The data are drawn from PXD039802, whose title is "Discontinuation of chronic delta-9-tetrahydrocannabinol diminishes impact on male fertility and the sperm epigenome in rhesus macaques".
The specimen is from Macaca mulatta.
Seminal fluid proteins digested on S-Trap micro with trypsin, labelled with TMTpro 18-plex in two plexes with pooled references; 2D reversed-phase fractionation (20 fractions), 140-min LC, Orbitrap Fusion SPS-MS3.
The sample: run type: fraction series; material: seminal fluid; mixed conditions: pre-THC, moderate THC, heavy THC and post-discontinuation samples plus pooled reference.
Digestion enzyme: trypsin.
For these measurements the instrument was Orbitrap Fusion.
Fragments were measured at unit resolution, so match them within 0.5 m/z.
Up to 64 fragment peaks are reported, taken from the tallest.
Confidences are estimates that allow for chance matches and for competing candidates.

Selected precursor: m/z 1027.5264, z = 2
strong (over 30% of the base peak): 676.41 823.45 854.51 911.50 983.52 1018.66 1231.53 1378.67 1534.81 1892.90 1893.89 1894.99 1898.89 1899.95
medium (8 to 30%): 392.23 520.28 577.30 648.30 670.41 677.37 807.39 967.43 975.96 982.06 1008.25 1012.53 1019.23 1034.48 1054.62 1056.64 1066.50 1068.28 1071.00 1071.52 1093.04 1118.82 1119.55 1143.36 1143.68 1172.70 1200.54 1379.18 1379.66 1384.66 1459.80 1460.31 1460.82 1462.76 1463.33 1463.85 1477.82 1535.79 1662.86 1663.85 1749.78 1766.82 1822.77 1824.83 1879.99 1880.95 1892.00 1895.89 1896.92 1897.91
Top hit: [TMTpro]-SQGVFC[Carbamidomethyl]C[Carbamidomethyl]GPSPLTAIR
How sure: 99%
Mods: a TMTpro tag on the N-terminus, carbamidomethylation on C6 and carbamidomethylation on C7
Elemental formula: C82[13C]7H145N23[15N]2O26S2
Theoretical neutral mass: 2053.0410 Da
Share of listed intensity explained: 45%
Cleavages seen: 11 of 15
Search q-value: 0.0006
Precursor neutral mass: 2053.038 Da
Ions assigned:
392.23 b1
520.28 b2
577.30 b3
670.41 y6
676.41 b4
677.37 b4 M+1
823.45 b5
854.51 y8
911.50 y9
983.52 b6
1018.66 p-H2O 2+
1054.62 y10-NH3
1071.52 y10
1200.54 b8
1231.53 y11
1378.67 y12
1384.66 b10
1459.80 y13-H2O
1477.82 y13
1534.81 y14
1535.79 y14 M+1
1662.86 y15
1663.85 y15 M+1
1749.78 b14-NH3
1766.82 b14
1879.99 b15
1880.95 b15 M+1